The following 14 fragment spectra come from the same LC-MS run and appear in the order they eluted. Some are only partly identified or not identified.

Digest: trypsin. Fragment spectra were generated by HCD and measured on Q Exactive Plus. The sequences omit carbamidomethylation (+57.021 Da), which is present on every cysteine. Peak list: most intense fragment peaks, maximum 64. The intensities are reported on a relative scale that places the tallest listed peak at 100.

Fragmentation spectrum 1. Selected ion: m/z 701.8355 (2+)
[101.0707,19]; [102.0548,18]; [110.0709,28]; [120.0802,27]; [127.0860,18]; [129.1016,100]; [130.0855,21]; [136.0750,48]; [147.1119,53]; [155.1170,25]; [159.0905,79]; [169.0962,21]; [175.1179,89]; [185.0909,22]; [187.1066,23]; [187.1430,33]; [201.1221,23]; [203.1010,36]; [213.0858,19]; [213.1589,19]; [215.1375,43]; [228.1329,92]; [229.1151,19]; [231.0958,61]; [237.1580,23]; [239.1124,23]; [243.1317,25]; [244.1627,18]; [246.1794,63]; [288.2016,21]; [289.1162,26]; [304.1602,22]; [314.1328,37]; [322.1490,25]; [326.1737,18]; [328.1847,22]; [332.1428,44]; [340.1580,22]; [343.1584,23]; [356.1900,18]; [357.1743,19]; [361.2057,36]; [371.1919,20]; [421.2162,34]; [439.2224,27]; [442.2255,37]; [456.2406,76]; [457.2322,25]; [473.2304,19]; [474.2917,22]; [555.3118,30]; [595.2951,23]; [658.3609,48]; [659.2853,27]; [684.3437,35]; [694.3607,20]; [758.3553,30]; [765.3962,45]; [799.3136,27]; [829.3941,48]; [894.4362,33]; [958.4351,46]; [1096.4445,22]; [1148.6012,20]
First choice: TETLEAVEM[Oxidation]AHR (99%)
Modified residues: oxidation on M9
Intensity explained: 27%
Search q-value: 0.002
Peak identities: y1 (175.1179), b2 (231.0958), y7 (829.3941), y8 (958.4351), y7-CH4SO (765.3962), b3 (332.1428), b3-H2O (314.1328), a2 (203.1010), y8-CH4SO (894.4362), y6 (758.3553), imm(H) (110.0709), y5 (659.2853), y6-CH4SO (694.3607), b2-H2O (213.0858), imm(E) (102.0548)

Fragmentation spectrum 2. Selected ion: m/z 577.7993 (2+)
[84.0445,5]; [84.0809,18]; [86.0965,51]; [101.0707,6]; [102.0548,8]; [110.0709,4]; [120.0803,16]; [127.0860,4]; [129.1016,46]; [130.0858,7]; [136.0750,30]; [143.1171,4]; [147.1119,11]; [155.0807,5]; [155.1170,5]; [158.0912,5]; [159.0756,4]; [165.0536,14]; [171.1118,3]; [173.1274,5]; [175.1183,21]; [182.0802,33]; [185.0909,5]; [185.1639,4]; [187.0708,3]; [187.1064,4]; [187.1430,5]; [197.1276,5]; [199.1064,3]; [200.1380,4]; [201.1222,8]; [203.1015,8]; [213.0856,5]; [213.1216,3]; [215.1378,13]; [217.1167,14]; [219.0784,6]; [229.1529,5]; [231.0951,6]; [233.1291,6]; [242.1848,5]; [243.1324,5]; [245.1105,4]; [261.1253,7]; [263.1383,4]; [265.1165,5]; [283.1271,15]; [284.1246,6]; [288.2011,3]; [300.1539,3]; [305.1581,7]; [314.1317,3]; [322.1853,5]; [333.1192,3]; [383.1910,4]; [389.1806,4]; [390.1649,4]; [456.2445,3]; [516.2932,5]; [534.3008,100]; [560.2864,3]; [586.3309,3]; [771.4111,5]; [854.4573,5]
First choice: IKEGLTETTY (65%)
Peak identities: imm(L/I) (86.0965), y1 (182.0802), imm(Y) (136.0750), imm(K-NH3) (84.0809), y2 (283.1271), imm(E) (102.0548), imm(E-H2O) (84.0445), y2-H2O (265.1165), b7 (771.4111), b8-H2O (854.4573), b2 (242.1848), int EGL (300.1539)

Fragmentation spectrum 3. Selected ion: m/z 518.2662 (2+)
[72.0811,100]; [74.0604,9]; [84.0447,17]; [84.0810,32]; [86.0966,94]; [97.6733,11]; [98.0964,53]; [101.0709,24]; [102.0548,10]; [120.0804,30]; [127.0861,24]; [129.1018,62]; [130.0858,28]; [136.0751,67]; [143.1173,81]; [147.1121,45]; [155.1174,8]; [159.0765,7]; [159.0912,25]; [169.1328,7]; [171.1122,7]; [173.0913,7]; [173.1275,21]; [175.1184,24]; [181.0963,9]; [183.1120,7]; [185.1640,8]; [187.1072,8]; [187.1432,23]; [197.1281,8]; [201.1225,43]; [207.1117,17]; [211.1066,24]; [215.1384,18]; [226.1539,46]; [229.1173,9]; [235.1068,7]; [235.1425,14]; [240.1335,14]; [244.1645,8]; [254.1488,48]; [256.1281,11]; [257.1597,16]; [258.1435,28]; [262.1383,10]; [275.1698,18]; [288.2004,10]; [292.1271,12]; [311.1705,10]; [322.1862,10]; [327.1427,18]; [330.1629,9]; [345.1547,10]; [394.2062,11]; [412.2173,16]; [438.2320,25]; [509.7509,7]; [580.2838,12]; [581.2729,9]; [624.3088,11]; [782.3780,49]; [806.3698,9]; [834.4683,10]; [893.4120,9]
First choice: [Delta:H(2)C(2)]-VQGTWYQK (90%)
Modified residues: an acetaldehyde adduct on the N-terminus
Intensity explained: 57%
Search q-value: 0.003
Peak identities: imm(V) (72.0811), imm(Y) (136.0751), y1-H2O (129.1018), a1 (98.0964), y6 (782.3780), b2 (254.1488), a2 (226.1539), y1 (147.1121), imm(K-NH3) (84.0810), y2-NH3 (258.1435), y1-NH3 (130.0858), imm(W) (159.0912), y3 (438.2320), imm(Q) (101.0709), y2 (275.1698), int GTW-H2O (327.1427), imm(Q-NH3) (84.0447), y2-H2O (257.1597), b4 (412.2173), b5-H2O (580.2838), int YQ (292.1271), y4 (624.3088), b4-H2O (394.2062), int GTW (345.1547), b3 (311.1705), y7-NH3 (893.4120), imm(T) (74.0604), b5-NH3 (581.2729), int GT (159.0765), parent-NH3++ (509.7509)

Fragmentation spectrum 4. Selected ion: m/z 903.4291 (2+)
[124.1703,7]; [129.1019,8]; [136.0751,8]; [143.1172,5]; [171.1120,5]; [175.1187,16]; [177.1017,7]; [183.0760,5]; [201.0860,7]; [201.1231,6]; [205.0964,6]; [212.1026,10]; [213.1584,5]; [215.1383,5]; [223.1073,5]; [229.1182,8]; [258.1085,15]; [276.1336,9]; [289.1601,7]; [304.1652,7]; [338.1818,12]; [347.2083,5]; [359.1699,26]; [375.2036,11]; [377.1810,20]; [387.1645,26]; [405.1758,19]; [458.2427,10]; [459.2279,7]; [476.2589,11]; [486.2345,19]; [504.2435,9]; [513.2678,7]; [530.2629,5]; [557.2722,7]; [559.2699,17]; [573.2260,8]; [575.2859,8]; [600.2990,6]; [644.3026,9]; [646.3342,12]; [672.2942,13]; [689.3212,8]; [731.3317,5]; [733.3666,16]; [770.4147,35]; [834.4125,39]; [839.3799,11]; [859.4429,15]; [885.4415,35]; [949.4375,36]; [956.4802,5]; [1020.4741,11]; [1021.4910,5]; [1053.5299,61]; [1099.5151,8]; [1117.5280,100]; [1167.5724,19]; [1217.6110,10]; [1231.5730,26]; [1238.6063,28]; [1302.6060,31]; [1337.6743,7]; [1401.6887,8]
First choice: AMPEHAIVMHPGPM[Oxidation]NR at M+2 (20%) / AMPEHAIVMHP[Oxidation]GPMNR at M+2 (10%)
Peak identities under the best match: b10 (1117.5280), y11 (1238.6063), y10 (1167.5724), b10++ (559.2699), y1 (175.1187), b10-H2O (1099.5151), y2 (289.1601)

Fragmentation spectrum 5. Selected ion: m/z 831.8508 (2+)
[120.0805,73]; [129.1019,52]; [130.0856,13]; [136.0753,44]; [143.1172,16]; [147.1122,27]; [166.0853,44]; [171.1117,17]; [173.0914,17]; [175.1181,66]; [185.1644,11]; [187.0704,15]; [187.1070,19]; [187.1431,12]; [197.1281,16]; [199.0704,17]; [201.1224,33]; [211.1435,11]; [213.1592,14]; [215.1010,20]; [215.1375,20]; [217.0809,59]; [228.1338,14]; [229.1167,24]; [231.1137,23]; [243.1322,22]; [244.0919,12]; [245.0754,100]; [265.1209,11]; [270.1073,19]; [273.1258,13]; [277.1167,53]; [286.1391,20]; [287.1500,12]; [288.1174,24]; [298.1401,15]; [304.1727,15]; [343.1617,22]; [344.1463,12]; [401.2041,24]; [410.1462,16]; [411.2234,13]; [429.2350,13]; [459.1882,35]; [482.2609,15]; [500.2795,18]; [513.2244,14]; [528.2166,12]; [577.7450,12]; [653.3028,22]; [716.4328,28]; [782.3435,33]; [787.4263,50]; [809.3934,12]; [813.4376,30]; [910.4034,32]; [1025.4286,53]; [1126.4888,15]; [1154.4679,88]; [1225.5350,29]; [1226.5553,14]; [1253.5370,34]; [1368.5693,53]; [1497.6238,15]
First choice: FREGYEQDEVDEF (99%)
Modified residues: none
Intensity explained: 36%
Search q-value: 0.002
Peak identities: b9 (1154.4679), imm(F) (120.0805), b8 (1025.4286), b11 (1368.5693), y2-H2O (277.1167), imm(Y) (136.0753), y1 (166.0853), b10 (1253.5370), b6 (782.3435), b7 (910.4034), b5 (653.3028), b2 (304.1727), b12 (1497.6238), b8++ (513.2244), int DEV (344.1463), b2-NH3 (287.1500), b9++ (577.7450)

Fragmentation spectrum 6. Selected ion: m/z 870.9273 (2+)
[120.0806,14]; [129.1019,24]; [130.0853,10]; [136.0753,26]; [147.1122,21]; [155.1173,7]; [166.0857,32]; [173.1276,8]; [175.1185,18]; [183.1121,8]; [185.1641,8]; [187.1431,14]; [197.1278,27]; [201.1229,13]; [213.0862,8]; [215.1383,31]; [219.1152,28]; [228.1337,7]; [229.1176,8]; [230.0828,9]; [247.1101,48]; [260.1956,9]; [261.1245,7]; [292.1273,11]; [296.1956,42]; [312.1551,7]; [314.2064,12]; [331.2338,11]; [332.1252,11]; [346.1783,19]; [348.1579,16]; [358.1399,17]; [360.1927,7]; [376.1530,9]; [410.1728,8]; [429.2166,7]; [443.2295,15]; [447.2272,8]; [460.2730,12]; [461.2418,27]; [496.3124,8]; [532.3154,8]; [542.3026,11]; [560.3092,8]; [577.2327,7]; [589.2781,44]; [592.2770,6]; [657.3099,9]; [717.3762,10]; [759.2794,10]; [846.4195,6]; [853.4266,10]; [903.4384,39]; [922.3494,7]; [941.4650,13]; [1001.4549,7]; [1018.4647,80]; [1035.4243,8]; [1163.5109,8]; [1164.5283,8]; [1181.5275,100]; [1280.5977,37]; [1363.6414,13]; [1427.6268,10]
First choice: LTVM[Oxidation]VYN[Deamidated]GEQQ[Deamidated]EAIK (50%) / LTVM[Oxidation]VYN[Deamidated]GEQ[Deamidated]QEAIK (40%)
Peak identities under the best match: y10 (1181.5275), y9 (1018.4647), int VM[Oxidation] (247.1101), b3-H2O (296.1956), y8 (903.4384), y11 (1280.5977), b2 (215.1383), int VM[Oxidation]-CO (219.1152), b2-H2O (197.1278), b4 (461.2418), imm(Y) (136.0753), y1-H2O (129.1019), y1 (147.1122), int VM[Oxidation]V (346.1783), int TVM[Oxidation] (348.1579), b4-H2O (443.2295), a2 (187.1431), y12-CH4SO (1363.6414), int TV (201.1229), y4 (460.2730), b3 (314.2064), y3 (331.2338), b5-H2O (542.3026), y6 (717.3762), y1-NH3 (130.0853), y12 (1427.6268), y2 (260.1956), int TV-H2O (183.1121), int TVM[Oxidation]V (447.2272), a5 (532.3154), b5 (560.3092), y10-H2O (1163.5109), int TV-CO (173.1276), b5-CH4SO (496.3124), int M[Oxidation]VY (410.1728), y7 (846.4195)

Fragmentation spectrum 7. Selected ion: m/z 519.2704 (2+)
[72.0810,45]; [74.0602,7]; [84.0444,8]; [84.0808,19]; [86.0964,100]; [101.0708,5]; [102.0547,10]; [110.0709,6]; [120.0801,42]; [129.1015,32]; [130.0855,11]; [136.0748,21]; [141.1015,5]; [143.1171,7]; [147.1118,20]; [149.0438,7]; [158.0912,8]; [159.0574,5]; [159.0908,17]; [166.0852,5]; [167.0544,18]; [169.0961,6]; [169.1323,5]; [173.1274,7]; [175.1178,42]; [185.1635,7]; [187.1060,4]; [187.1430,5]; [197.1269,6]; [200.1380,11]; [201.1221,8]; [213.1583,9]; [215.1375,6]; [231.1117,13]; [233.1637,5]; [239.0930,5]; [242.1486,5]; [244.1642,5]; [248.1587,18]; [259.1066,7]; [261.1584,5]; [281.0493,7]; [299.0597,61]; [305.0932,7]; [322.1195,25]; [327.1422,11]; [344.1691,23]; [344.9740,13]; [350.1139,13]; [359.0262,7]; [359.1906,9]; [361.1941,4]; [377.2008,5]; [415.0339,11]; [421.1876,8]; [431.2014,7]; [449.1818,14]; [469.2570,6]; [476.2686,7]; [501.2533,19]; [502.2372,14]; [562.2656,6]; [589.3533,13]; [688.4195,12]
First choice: [Delta:H(2)C(2)]-CYVLVETK (85%)
Modified residues: an acetaldehyde adduct on the N-terminus
Intensity explained: 46%
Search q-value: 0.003
Peak identities: imm(L/I) (86.0964), imm(V) (72.0810), y1-H2O (129.1015), a2 (322.1195), imm(Y) (136.0748), y1 (147.1118), imm(K-NH3) (84.0808), y2 (248.1587), b3 (449.1818), b2 (350.1139), y5 (589.3533), y6 (688.4195), y1-NH3 (130.0855), imm(E) (102.0547), y3-H2O (359.1906), a3 (421.1876), imm(E-H2O) (84.0444), imm(T) (74.0602), y4 (476.2686), b4 (562.2656), y3 (377.2008), a1 (159.0574)

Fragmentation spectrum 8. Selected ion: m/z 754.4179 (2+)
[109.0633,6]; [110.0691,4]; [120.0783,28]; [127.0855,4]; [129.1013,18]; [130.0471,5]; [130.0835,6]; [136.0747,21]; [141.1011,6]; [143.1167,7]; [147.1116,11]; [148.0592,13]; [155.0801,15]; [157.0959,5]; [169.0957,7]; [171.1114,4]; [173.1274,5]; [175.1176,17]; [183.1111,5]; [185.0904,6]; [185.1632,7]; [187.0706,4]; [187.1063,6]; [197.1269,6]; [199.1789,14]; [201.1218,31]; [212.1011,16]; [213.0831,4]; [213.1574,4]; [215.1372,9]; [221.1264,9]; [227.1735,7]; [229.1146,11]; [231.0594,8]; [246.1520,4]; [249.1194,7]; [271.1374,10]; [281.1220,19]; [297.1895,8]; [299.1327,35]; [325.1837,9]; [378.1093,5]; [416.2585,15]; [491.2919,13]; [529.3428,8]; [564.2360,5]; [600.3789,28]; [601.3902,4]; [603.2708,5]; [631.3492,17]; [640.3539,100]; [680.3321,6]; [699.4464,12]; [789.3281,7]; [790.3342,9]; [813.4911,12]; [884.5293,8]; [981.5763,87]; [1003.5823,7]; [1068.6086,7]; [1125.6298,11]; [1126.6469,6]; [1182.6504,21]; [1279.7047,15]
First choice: DIPGGSPANVALGLAR (99%)
Modified residues: none
Intensity explained: 64%
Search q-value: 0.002
Peak identities: y14++ (640.3539), y10 (981.5763), int PGGS (299.1327), a2 (201.1218), y6 (600.3789), y13 (1182.6504), y14-H2O++ (631.3492), y1 (175.1176), int PGG (212.1011), int PG (155.0801), y14 (1279.7047), y4 (416.2585), y10++ (491.2919), y8 (813.4911), y7 (699.4464), b2 (229.1146), y12 (1125.6298), int IPGG (325.1837), y9 (884.5293), y5 (529.3428), int PA (169.0957), y11 (1068.6086), int VA-CO (143.1167), int SP (185.0904), int PA-CO (141.1011), int SP-CO (157.0959), y2 (246.1520), int PG-CO (127.0855), int VA (171.1114)

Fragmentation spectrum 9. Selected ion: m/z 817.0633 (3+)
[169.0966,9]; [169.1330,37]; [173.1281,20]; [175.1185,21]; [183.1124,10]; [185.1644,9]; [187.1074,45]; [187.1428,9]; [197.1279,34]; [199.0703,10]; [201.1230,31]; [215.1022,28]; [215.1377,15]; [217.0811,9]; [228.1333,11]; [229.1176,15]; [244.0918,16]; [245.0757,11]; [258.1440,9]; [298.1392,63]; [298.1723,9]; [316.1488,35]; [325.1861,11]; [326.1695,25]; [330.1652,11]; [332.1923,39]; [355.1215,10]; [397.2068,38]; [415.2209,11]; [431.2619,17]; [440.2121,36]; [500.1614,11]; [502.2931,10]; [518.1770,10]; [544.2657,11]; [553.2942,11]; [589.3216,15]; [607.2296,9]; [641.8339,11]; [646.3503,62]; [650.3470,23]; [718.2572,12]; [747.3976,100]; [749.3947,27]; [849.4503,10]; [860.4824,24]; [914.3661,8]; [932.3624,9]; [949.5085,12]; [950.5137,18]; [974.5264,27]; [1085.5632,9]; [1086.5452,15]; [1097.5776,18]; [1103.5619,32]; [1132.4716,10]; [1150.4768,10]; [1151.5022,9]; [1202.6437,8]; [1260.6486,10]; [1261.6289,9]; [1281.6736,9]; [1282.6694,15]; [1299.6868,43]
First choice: DVTVEGSN[Deamidated]EFAPVQ[Deamidated]NLTGSAVGQK (90%)
Modified residues: deamidation on N8 and deamidation on Q14
Intensity explained: 82%
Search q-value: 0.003
Peak identities: y8 (747.3976), b3-H2O (298.1392), y7 (646.3503), a2 (187.1074), y13 (1299.6868), y3 (332.1923), b4-H2O (397.2068), int PV-CO (169.1330), int PVQ[Deamidated]N (440.2121), b3 (316.1488), int PV (197.1279), y11 (1103.5619), int VT (201.1230), b2 (215.1022), y10 (974.5264), int PVQ[Deamidated] (326.1695), y9 (860.4824), y13++ (650.3470), int VT-CO (173.1281), y4 (431.2619), int Q[Deamidated]N (244.0918), int VE (229.1176), int LT (215.1377), y11-NH3 (1086.5452), y13-NH3 (1282.6694), y6 (589.3216), int TVE (330.1652), int N[Deamidated]E (245.0757), b5 (544.2657), y13-NH3++ (641.8339), int PVQ[Deamidated]NL (553.2942), int NL (228.1333), b4 (415.2209), b11-H2O (1132.4716), int VT-H2O (183.1124), b11 (1150.4768), y5 (502.2931), y2-NH3 (258.1440), int AP (169.0966), int N[Deamidated]E-CO (217.0811), y11-H2O (1085.5632), int LT-CO (187.1428), y13-H2O (1281.6736), b9-H2O (914.3661), y12 (1202.6437)

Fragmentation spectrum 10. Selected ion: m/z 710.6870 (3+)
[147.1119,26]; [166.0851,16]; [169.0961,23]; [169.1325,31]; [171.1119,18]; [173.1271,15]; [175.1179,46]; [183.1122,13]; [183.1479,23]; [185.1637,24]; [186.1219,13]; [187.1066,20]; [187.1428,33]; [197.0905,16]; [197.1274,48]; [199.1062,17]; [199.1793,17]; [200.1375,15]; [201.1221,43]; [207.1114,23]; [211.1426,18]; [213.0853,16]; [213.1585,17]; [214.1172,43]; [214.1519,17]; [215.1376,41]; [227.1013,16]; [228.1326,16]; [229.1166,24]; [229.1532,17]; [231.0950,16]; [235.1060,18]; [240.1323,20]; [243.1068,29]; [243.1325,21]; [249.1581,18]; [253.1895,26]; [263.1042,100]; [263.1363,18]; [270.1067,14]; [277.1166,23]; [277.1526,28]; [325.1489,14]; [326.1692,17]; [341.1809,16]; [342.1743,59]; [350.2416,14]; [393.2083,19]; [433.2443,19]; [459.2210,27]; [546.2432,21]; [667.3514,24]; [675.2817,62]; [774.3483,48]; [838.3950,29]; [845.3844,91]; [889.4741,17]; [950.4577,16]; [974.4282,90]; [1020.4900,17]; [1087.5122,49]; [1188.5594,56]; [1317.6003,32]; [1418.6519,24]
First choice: VNQIGSLTETLEAVEM[Dioxidation]AHR (85%)
Modified residues: dioxidation on M16
Intensity explained: 39%
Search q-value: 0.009
Peak identities: y7 (845.3844), y8 (974.4282), y5 (675.2817), b3 (342.1743), y10 (1188.5594), y9 (1087.5122), y6 (774.3483), y1 (175.1179), b2 (214.1172), y11 (1317.6003), y15++ (838.3950), y12 (1418.6519), y4 (546.2432), y17-NH3++ (950.4577), b2-NH3 (197.0905), b3-NH3 (325.1489), a2 (186.1219)

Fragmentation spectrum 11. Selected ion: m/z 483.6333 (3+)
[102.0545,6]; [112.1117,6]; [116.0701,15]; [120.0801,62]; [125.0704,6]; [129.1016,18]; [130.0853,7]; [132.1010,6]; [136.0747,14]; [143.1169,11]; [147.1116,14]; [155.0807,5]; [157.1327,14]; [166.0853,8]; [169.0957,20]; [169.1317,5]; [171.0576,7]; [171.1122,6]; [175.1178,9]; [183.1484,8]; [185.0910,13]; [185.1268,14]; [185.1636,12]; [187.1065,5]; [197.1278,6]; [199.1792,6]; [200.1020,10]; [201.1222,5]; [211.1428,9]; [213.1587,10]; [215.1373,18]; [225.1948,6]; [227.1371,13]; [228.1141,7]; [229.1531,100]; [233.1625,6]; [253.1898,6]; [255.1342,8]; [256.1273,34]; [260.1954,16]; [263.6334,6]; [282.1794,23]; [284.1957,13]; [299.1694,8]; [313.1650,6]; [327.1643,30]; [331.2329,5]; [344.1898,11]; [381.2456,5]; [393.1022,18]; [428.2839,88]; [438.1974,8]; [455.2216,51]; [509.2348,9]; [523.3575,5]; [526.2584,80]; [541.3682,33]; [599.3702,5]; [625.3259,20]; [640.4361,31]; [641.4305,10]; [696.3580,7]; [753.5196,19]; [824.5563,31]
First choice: [Delta:H(2)C(2)]-TGAAQAVALVLPALK (80%)
Peak identities: y4 (428.2839), b6 (526.2584), b5 (455.2216), b3 (256.1273), y5 (541.3682), y6 (640.4361), y8 (824.5563), b4 (327.1643), int LPA (282.1794), int PA (169.0957), b7 (625.3259), y7 (753.5196), y1-H2O (129.1016), y2 (260.1954), y1 (147.1116), int AL-CO (157.1327), int AL (185.1268), b2 (185.0910), int VAL (284.1957), int LV-CO (185.1636), int AV-CO (143.1169), int LV (213.1587), int AQ (200.1020), int LP (211.1428), b6-NH3 (509.2348), a4 (299.1694), int LP-CO (183.1484), b5-NH3 (438.1974), y1-NH3 (130.0853), b8 (696.3580), int AV (171.1122), int VLPA (381.2456), y3 (331.2329)

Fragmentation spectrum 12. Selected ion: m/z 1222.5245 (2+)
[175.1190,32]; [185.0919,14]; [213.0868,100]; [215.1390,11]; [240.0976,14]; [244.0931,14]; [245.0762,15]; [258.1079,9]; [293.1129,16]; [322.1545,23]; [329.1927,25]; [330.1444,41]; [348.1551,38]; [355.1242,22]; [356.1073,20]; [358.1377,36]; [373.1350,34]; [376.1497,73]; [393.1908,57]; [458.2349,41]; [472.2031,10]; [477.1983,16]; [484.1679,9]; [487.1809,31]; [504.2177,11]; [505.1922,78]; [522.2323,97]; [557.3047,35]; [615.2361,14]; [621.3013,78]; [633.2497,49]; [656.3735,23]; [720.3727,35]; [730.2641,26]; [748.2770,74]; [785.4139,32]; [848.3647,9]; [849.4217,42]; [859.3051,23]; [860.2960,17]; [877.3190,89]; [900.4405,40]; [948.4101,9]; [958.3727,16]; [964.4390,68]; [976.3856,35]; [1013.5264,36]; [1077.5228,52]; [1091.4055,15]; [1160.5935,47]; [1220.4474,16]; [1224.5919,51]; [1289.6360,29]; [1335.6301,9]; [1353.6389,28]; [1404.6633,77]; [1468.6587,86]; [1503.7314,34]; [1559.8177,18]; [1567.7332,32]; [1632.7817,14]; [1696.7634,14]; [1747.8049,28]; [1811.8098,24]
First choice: [Delta:H(2)C(2)]-EGYEQDEVDEFLDEVVEAM[Oxidation]R (85%)
Modified residues: an acetaldehyde adduct on the N-terminus and oxidation on M19
Intensity explained: 93%
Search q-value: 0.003
Peak identities: b2 (213.0868), y4 (522.2323), b7 (877.3190), y12 (1468.6587), b4 (505.1922), y5 (621.3013), y12-CH4SO (1404.6633), b6 (748.2770), b3 (376.1497), y8 (964.4390), y3 (393.1908), y9 (1077.5228), y10 (1224.5919), b5 (633.2497), y10-CH4SO (1160.5935), y4-CH4SO (458.2349), y8-CH4SO (900.4405), a3 (348.1551), y9-CH4SO (1013.5264), b3-H2O (358.1377), y6 (720.3727), b8 (976.3856), y5-CH4SO (557.3047), int EQD (373.1350), y13-CH4SO (1503.7314), y13 (1567.7332), y1 (175.1190), y7-CH4SO (785.4139), b4-H2O (487.1809), y11-CH4SO (1289.6360), y15-CH4SO (1747.8049), y11 (1353.6389), b6-H2O (730.2641), y3-CH4SO (329.1927), y15 (1811.8098), y2 (322.1545), b7-H2O (859.3051), y6-CH4SO (656.3735), int EQD-H2O (355.1242), b7-NH3 (860.2960), int YE (293.1129), a4 (477.1983), b8-H2O (958.3727), b10 (1220.4474), int DE (245.0762), b9 (1091.4055), y14 (1696.7634), b5-H2O (615.2361), y14-CH4SO (1632.7817), int QD (244.0931), int EQ-H2O (240.0976), a2 (185.0919), y4-H2O (504.2177), int QDEV (472.2031), y11-H2O (1335.6301), int EQ (258.1079)

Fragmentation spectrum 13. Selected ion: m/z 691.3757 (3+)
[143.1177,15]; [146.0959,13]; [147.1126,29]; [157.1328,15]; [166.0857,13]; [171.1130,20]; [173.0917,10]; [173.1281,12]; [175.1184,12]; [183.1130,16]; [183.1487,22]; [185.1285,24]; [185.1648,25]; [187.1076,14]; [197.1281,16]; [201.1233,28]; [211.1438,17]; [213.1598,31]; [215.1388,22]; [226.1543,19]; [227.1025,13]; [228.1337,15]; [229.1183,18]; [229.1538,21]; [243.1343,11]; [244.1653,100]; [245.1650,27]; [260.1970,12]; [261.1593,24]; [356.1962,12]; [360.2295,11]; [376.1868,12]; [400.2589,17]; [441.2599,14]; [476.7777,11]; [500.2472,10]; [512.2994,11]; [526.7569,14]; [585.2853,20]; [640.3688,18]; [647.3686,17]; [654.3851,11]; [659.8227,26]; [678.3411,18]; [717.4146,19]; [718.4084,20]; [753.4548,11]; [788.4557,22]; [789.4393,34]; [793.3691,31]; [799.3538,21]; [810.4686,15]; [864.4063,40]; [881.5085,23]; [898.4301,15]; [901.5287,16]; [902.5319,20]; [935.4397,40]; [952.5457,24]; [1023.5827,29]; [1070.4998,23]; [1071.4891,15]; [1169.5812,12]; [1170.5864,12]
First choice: VGVGDVLIGAAALAADYN[Deamidated]GVPK at M+1 (90%)
Modified residues: deamidation on N18
Intensity explained: 34%
Peak identities: y2 (244.1653), y9 (935.4397), y8 (864.4063), y7 (793.3691), b12 (1023.5827), y1 (147.1126), y14++ (659.8227), b11 (952.5457), b10 (881.5085), y2-H2O (226.1543), y6 (678.3411), b7 (640.3688), y4 (400.2589), b9 (810.4686), b8 (753.4548)

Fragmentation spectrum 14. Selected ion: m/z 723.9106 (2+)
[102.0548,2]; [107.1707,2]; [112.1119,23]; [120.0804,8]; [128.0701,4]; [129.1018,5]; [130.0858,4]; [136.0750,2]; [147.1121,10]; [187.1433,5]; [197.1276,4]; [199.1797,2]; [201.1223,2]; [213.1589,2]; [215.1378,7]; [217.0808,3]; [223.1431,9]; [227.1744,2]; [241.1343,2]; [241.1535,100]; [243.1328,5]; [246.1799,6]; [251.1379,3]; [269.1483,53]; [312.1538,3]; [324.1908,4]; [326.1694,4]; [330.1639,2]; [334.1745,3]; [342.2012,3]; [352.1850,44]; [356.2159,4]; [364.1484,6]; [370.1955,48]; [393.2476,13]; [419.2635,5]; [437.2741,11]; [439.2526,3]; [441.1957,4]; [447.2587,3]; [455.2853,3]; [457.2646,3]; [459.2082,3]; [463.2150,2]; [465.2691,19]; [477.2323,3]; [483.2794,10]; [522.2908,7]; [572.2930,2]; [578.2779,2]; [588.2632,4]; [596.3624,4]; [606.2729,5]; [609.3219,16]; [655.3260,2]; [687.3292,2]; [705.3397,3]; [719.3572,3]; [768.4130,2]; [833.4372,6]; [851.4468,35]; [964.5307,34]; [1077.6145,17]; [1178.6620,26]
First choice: [Delta:H(2)C(2)]-ELTLIELSEFVK (90%)
Modified residues: an acetaldehyde adduct on the N-terminus
Intensity explained: 84%
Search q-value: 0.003
Peak identities: a2 (241.1535), b2 (269.1483), b3 (370.1955), b3-H2O (352.1850), y7 (851.4468), y8 (964.5307), y10 (1178.6620), b4-H2O (465.2691), y9 (1077.6145), y5 (609.3219), y3 (393.2476), b4 (483.2794), y1 (147.1121), imm(F) (120.0804), y4 (522.2908), int LT (215.1378), y2 (246.1799), y7-H2O (833.4372), int SEF (364.1484), int IE (243.1328), y1-H2O (129.1018), int LT-CO (187.1433), b5 (596.3624), y1-NH3 (130.0858), int LT-H2O (197.1276), a1 (128.0701), int LIE (356.2159), a3 (342.2012), int TLIE (457.2646), a4 (455.2853), int ELSE (459.2082), b2-H2O (251.1379), int LSEF (477.2323), int ELS-H2O (312.1538), int SE (217.0808), int LS (201.1223), int ELS (330.1639), int SEFV (463.2150), int LI-CO (199.1797), imm(E) (102.0548), int LI (227.1744)